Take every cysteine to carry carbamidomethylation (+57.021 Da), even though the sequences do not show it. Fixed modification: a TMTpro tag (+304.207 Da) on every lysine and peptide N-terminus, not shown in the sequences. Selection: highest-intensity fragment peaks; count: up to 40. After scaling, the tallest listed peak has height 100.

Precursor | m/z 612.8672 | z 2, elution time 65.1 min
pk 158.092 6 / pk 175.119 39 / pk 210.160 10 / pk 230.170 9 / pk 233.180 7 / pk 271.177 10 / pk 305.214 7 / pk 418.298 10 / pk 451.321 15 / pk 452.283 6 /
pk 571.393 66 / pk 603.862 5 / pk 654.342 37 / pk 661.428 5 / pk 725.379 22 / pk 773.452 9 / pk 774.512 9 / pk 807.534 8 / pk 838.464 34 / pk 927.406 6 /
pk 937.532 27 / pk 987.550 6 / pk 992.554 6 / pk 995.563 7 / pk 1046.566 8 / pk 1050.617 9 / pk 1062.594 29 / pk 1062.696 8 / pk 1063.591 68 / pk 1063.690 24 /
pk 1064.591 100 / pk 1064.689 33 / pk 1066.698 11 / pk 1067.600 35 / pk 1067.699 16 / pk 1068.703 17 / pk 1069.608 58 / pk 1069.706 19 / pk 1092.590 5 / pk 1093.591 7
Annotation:
| m/z | ion |
|---|---|
| 571.393 | y5 |
| 175.119 | y1 |
| 654.342 | b3 |
| 838.464 | b5 |
| 937.532 | b6 |
| 725.379 | b4 |
| 271.177 | y2-NH3 |
| 773.452 | y7 |
| 1050.617 | b7 |
| 305.214 | tag ion |
| 452.283 | b1 |
| 158.092 | y1-NH3 |
| 603.862 | precursor-H2O 2+ |
Leading candidate: FSDALVLR
Match confidence: secure, 99%
Could also be: n/a
PTMs: only the fixed ones
Theoretical neutral mass: 1223.7199 Da
Bond coverage: 6 of 7
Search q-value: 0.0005
From protein: Unconventional myosin-IXa (Myo9a, Q8C170)
Taxon: Mus musculus

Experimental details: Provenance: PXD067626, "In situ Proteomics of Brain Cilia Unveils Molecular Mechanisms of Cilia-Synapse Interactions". Organism of origin: Mus musculus. The sample: extract: streptavidin-enriched biotinylated proteins; fraction: fraction 8. The peptides come from proteins digested with trypsin. MS/MS fragmentation: HCD.